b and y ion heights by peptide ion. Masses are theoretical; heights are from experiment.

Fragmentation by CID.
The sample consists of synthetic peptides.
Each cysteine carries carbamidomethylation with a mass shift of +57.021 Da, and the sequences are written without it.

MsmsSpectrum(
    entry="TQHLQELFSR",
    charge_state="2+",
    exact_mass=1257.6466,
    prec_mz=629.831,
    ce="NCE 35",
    peak_mz=[230.1135, 262.1510, 367.1725, 409.2194, 480.2565, 515.2775, 522.3035, 579.3067, 608.3151, 651.3461, 737.3577, 779.4046, 850.4418, 892.4887, 997.5101, 1029.5476, 1084.5422],
    i=[3, 3, 10, 7, 7, 100, 7, 1, 6, 9, 4, 27, 5, 22, 3, 22, 1],
    ion=["b2", "y2", "b3", "y3", "b4", "y8++", "y4", "y9++", "b5", "y5", "b6", "y6", "b7", "y7", "b8", "y8", "b9"]
)

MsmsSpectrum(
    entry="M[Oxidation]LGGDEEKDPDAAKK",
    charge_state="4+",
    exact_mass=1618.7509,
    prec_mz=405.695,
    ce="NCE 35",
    peak_mz=[209.1446, 261.1267, 315.1845, 334.5136, 346.2449, 372.6980, 377.5278, 417.2820, 434.8773, 436.7455, 453.8844, 490.1966, 491.8890, 496.2055, 501.2667, 544.7319, 602.2454, 619.2392, 680.3230],
    i=[26, 9, 88, 12, 5, 5, 7, 7, 5, 5, 100, 5, 26, 26, 7, 2, 16, 2, 2],
    ion=["y4++", "b2", "y6++", "y9+++", "y3", "y7++", "y10+++", "y4", "y12+++", "y8++", "y13+++", "b5", "b14+++", "b9++", "y9++", "b10++", "b11++", "b6", "y13++"]
)

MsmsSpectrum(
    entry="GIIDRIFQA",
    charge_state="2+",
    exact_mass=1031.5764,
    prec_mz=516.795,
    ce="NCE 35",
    peak_mz=[171.1128, 218.1135, 284.1969, 365.1819, 399.2238, 408.2423, 431.7427, 472.2716, 478.2660, 555.3250, 634.3671, 668.4090, 749.3940, 815.4774, 862.4781],
    i=[2, 9, 2, 15, 2, 3, 16, 100, 3, 5, 2, 25, 9, 29, 11],
    ion=["b2", "y2", "b3", "y3", "b4", "b7++", "y7++", "b8++", "y4", "b5", "y5", "b6", "y6", "b7", "y7"]
)

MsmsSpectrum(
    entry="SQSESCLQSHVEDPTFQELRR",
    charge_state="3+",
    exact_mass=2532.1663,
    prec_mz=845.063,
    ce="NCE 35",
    peak_mz=[287.1770, 303.1299, 351.2063, 424.7405, 432.1725, 444.3041, 475.2643, 519.2045, 523.7907, 572.7380, 573.3467, 581.3042, 645.8255, 679.2352, 686.7935, 695.3597, 701.4053, 744.3070, 763.8892, 792.3193, 807.4052, 871.4344, 920.3778, 927.9765, 1007.4099, 1045.4420, 1046.5741, 1051.5078, 1116.0292, 1144.4688, 1159.5452, 1161.6011, 1180.0345, 1243.5372, 1372.5797, 1487.6067],
    i=[1, 1, 3, 2, 2, 3, 1, 2, 91, 2, 2, 11, 14, 4, 3, 17, 9, 7, 16, 4, 30, 12, 2, 15, 10, 2, 18, 48, 27, 4, 100, 6, 2, 3, 4, 17],
    ion=["y4++", "b3", "y5++", "y6++", "b4", "y3", "y7++", "b5", "y8++", "b10++", "y4", "y9++", "y10++", "b6", "b12++", "y11++", "y5", "b13++", "y12++", "b7", "y13++", "y14++", "b8", "y15++", "b9", "b18++", "y8", "y17++", "y18++", "b10", "y19++", "y9", "b20++", "b11", "b12", "b13"]
)

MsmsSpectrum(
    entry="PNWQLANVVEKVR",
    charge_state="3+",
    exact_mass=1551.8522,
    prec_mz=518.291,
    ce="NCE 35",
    peak_mz=[175.1190, 201.6448, 212.1030, 274.1874, 315.7003, 365.2345, 398.1823, 402.2823, 422.2560, 457.7745, 514.3166, 526.2408, 531.3250, 578.3458, 630.3933, 639.3250, 640.3433, 671.3855, 689.8775, 710.3621, 728.4070, 729.4617, 824.4050, 843.5047, 914.5418, 923.4734, 1027.6259],
    i=[7, 2, 15, 5, 8, 6, 8, 12, 12, 15, 2, 6, 24, 21, 34, 8, 4, 100, 11, 5, 46, 12, 11, 7, 1, 8, 3],
    ion=["y1", "y3++", "b2", "y2", "y5++", "y6++", "b3", "y3", "y7++", "y8++", "y9++", "b4", "y4", "y10++", "y5", "b5", "b11++", "y11++", "b12++", "b6", "y12++", "y6", "b7", "y7", "y8", "b8", "y9"]
)

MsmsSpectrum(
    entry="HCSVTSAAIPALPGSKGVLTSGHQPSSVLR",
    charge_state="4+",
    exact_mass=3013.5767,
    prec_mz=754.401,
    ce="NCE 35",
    peak_mz=[298.0968, 372.1607, 385.1289, 407.6793, 464.2213, 484.1973, 512.7477, 548.2662, 570.6479, 585.2449, 602.9989, 604.8082, 640.6935, 641.3491, 650.0156, 653.3347, 658.3882, 664.3726, 672.2770, 679.0262, 681.8453, 690.8834, 696.7235, 698.0334, 719.3940, 725.3614, 734.4182, 743.3141, 781.7763, 783.4415, 786.4468, 810.7870, 814.3512, 817.9196, 818.7568, 826.9576, 844.4695, 855.4683, 867.4538, 877.4923, 903.9947, 906.5030, 909.8010, 923.5057, 927.4353, 947.4956, 959.8466, 960.5367, 974.5197, 996.0552, 1044.5817, 1046.5464, 1095.5251, 1136.6422, 1208.6093],
    i=[2, 4, 1, 7, 4, 2, 2, 2, 2, 1, 11, 3, 5, 4, 2, 2, 14, 1, 2, 1, 1, 3, 60, 30, 5, 3, 7, 9, 1, 3, 12, 1, 26, 2, 2, 2, 3, 2, 1, 2, 61, 8, 5, 1, 30, 2, 3, 10, 1, 3, 100, 7, 3, 2, 3],
    ion=["b2", "b7++", "b3", "b8++", "b9++", "b4", "b10++", "b11++", "y17+++", "b5", "y18+++", "b12++", "y19+++", "y12++", "b20+++", "b13++", "y6", "y20+++", "b6", "b21+++", "b14++", "y13++", "y21+++", "b22+++", "y14++", "b15++", "y22+++", "b7", "y24+++", "y15++", "y7", "y25+++", "b8", "b17++", "b25+++", "y16++", "y26+++", "y17++", "b18++", "y27+++", "y18++", "y28+++", "b28+++", "y8", "b9", "b29+++", "y29+++", "y19++", "b20++", "y20++", "y21++", "b22++", "b11", "y23++", "b12"]
)

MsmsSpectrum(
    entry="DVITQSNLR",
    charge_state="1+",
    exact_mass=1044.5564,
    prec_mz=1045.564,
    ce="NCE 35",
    peak_mz=[429.2344, 489.2780, 617.3365, 644.3250, 718.3842, 831.4683, 871.4520, 930.5367],
    i=[2, 2, 3, 2, 3, 3, 4, 100],
    ion=["b4", "y4", "y5", "b6", "y6", "y7", "b8", "y8"]
)

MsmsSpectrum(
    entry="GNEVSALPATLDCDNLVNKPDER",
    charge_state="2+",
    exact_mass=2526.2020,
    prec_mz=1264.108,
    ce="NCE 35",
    peak_mz=[487.2147, 516.2413, 558.2518, 644.3362, 671.3359, 680.3197, 737.8332, 758.3792, 768.3887, 794.3752, 839.4258, 844.8990, 857.4476, 880.4176, 928.9440, 940.4734, 970.5316, 985.4860, 1006.4913, 1021.0046, 1053.5575, 1055.0177, 1064.5206, 1084.5746, 1112.5311, 1114.0548, 1168.5845, 1177.0525, 1178.5760, 1199.6014, 1359.6321, 1443.6421, 1474.6591, 1557.6849, 1587.7432, 1688.7908, 1769.8374, 1856.8807],
    i=[1, 3, 6, 4, 1, 3, 1, 26, 6, 2, 3, 3, 6, 2, 21, 3, 9, 6, 11, 8, 7, 1, 13, 14, 2, 12, 8, 8, 25, 26, 18, 3, 6, 3, 2, 1, 100, 27],
    ion=["b5", "y4", "b6", "y5", "b7", "y11++", "y12++", "y6", "b8", "y13++", "b9", "y14++", "y7", "y15++", "y16++", "b10", "y8", "y17++", "b19++", "y18++", "b11", "b20++", "y19++", "y9", "b21++", "y20++", "b12", "b22++", "y21++", "y10", "y11", "b14", "y12", "b15", "y13", "y14", "b17", "y16"]
)

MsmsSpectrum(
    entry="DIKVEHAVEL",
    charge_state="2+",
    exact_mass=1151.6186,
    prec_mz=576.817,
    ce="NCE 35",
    peak_mz=[229.1183, 261.1445, 349.1794, 357.2133, 360.2129, 361.6952, 397.2138, 398.7136, 431.2500, 446.7480, 456.2816, 462.7611, 511.2693, 519.3031, 568.3090, 585.3243, 697.3515, 722.3832, 793.4203, 796.4199, 892.4887, 924.5149, 1021.5313],
    i=[20, 11, 6, 8, 4, 5, 30, 1, 3, 15, 5, 22, 100, 65, 38, 4, 5, 13, 29, 13, 45, 9, 4],
    ion=["b2", "y2", "y6++", "b3", "y3", "b6++", "b7++", "y7++", "y4", "b8++", "b4", "y8++", "b9++", "y9++", "y5", "b5", "y6", "b6", "b7", "y7", "b8", "y8", "b9"]
)

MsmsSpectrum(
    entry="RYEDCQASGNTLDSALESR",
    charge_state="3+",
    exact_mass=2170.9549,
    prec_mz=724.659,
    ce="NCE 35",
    peak_mz=[262.1510, 320.1717, 362.6396, 391.1936, 426.6689, 445.7325, 449.2143, 462.1874, 496.2564, 504.2776, 505.7035, 534.2142, 553.2778, 564.2413, 575.3148, 581.7886, 591.2357, 625.3046, 641.7595, 660.8231, 662.3468, 698.3015, 755.8150, 777.3737, 799.3310, 804.8677, 834.8495, 852.3305, 862.3812, 890.4578, 891.3916, 923.3676, 955.9129, 991.5055, 999.4289, 1010.3996, 1067.4211, 1105.5483, 1162.5698, 1181.4640, 1249.6019, 1282.5117, 1320.6390],
    i=[18, 1, 2, 29, 5, 3, 5, 25, 6, 39, 25, 4, 4, 10, 19, 7, 17, 15, 49, 8, 35, 73, 30, 100, 19, 2, 37, 15, 2, 51, 72, 21, 52, 14, 12, 15, 11, 7, 8, 11, 5, 2, 1],
    ion=["y2", "b2", "b5++", "y3", "b6++", "y8++", "b3", "b7++", "y9++", "y4", "b8++", "b9++", "y10++", "b4", "y5", "y11++", "b10++", "y12++", "b11++", "y13++", "y6", "b12++", "b13++", "y7", "b14++", "y15++", "b15++", "b6", "y16++", "y8", "b16++", "b7", "b17++", "y9", "b18++", "b8", "b9", "y10", "y11", "b10", "y12", "b11", "y13"]
)

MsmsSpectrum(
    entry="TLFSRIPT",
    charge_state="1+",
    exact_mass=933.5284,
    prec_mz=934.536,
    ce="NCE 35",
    peak_mz=[362.2074, 449.2395, 486.3035, 573.3355, 605.3406, 718.4246, 720.4039, 815.4774, 833.4880],
    i=[2, 2, 2, 3, 100, 48, 4, 17, 33],
    ion=["b3", "b4", "y4", "y5", "b5", "b6", "y6", "b7", "y7"]
)

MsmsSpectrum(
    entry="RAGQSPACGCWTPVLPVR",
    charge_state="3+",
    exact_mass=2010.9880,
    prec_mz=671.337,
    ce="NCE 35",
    peak_mz=[340.7263, 371.2401, 391.2502, 413.2256, 414.6927, 443.2034, 484.3242, 500.2576, 523.2188, 564.3051, 583.3926, 592.8159, 597.3104, 616.2584, 680.4454, 715.3086, 756.8762, 764.8428, 781.4930, 800.3922, 821.3849, 828.3781, 869.9113, 885.3995, 919.4454, 967.5724, 1045.4302, 1184.6245, 1231.5095, 1332.5573],
    i=[23, 28, 8, 4, 2, 1, 16, 5, 20, 5, 7, 6, 1, 33, 100, 3, 8, 12, 25, 4, 41, 4, 4, 4, 6, 9, 7, 1, 5, 10],
    ion=["y6++", "y3", "y7++", "b4", "b8++", "b9++", "y4", "b5", "b10++", "y9++", "y5", "y10++", "b6", "b11++", "y6", "b13++", "y13++", "b14++", "y7", "y14++", "b15++", "b8", "b16++", "b9", "b17++", "y8", "b10", "y10", "b11", "b12"]
)

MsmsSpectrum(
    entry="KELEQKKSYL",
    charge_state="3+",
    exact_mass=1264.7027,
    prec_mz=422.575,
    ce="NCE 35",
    peak_mz=[132.1019, 383.7265, 500.2715, 504.7899, 510.2922, 567.8113, 569.3112],
    i=[12, 100, 29, 47, 12, 94, 100],
    ion=["y1", "y6++", "b4", "y8++", "y4", "b9++", "y9++"]
)

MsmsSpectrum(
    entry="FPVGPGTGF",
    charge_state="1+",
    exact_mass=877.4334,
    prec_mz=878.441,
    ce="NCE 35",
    peak_mz=[324.1554, 344.1969, 381.1768, 401.2183, 478.2296, 498.2711, 535.2511, 555.2925, 634.3195, 656.3402, 713.3617, 731.3723],
    i=[3, 1, 1, 2, 57, 1, 100, 9, 12, 14, 13, 26],
    ion=["y3", "b3", "y4", "b4", "y5", "b5", "y6", "b6", "y7", "b7", "b8", "y8"]
)